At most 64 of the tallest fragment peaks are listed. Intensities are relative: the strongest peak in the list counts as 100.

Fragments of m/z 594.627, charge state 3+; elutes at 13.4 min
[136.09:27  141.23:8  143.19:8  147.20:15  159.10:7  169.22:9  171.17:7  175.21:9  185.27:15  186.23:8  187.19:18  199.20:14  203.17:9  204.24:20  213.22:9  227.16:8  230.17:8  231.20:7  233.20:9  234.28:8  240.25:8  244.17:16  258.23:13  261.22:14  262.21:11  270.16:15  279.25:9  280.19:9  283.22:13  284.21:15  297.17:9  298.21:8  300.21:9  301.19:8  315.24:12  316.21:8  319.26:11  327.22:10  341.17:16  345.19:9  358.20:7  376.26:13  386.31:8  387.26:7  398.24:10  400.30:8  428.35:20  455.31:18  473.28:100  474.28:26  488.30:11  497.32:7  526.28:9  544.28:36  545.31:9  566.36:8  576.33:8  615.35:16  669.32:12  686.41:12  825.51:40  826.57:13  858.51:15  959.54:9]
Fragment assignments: 147.20: y1 | 187.19: y2-NH3 | 204.24: y2 | 230.17: a2 | 240.25: b2-H2O | 258.23: b2 | 315.24: b3 | 319.26: y3 | 358.20: y4-H2O | 376.26: y4 | 400.30: a4 | 428.35: b4 | 455.31: y5-H2O | 473.28: y5 | 474.28: y5 13C | 497.32: a5 | 544.28: y6 | 545.31: y6 13C | 615.35: y7 | 686.41: y8 | 825.51: b9 | 826.57: b9 13C | 858.51: y10
Candidate: KEGLPADGGVGDAAAPGDGK [secure, 99%]
Monoisotopic mass: 1780.8592 Da
Share of listed intensity explained: 51%
Backbone bonds with an ion: 13 of 19
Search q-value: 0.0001

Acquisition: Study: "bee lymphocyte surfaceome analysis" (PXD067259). The material is from Apis mellifera. Experimental condition: material: hemocytes; extract: cell-surface tryptic shaving peptides. The protease used was trypsin. Acquisition: HCD on Orbitrap Exploris 240. Expect fragment mass errors of up to 0.5 m/z.